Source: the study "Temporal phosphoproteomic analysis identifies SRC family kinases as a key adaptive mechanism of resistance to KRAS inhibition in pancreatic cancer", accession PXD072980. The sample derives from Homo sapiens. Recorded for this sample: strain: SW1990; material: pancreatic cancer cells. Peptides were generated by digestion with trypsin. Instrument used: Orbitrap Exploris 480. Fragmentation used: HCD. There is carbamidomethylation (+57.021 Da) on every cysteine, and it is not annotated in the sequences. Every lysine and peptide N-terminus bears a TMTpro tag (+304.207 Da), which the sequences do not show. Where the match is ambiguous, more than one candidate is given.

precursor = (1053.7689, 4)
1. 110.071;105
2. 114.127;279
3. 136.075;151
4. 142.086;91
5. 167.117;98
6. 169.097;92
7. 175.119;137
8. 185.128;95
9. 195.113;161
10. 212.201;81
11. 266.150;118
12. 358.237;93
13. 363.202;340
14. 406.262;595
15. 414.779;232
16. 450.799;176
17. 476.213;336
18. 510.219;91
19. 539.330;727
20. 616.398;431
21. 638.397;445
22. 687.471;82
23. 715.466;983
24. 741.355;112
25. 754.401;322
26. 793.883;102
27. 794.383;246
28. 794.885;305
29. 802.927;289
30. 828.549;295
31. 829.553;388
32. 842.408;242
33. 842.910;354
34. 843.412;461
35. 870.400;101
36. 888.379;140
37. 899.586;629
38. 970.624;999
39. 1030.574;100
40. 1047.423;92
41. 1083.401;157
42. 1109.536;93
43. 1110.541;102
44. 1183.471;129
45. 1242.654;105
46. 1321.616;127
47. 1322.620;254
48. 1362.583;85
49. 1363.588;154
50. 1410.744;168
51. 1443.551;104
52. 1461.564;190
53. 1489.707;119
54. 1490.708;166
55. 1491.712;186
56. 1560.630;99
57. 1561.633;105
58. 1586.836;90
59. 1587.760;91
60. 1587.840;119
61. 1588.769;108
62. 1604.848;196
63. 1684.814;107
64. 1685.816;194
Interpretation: TPLVLAAPPPDSPPAEDVY[+79.9663]DVPPPAPDLY[+79.9663]DVPPGLR
Reliability: 75%
Close rivals: TPLVLAAPPPDS[+79.9663]PPAEDVYDVPPPAPDLY[+79.9663]DVPPGLR - 15%
The site of the modification is ambiguous.
Source protein: Breast cancer anti-estrogen resistance protein 1 (BCAR1, P56945)
Protein positions: 344-379
Species: Homo sapiens
Peak annotations (top candidate):
136.075  imm Y
167.117  internal-PP-CO
169.097  internal-AP
175.119  y1+
185.128  internal-LA
195.113  internal-PP
266.150  internal-APP
363.202  internal-APPP
406.262  b1+
510.219  internal-PPAED
539.330  y5+
616.398  b3+
638.397  y6+
687.471  a4+
715.466  b4+
793.883  y14++
828.549  b5+
842.408  y15++
842.910  y15++ iso1
843.412  y15++ iso2
899.586  b6+
970.624  b7+
1109.536  y9+
1110.541  y9+ iso1
1321.616  y11+
1489.707  y13+
1490.708  y13+ iso1
1491.712  y13+ iso2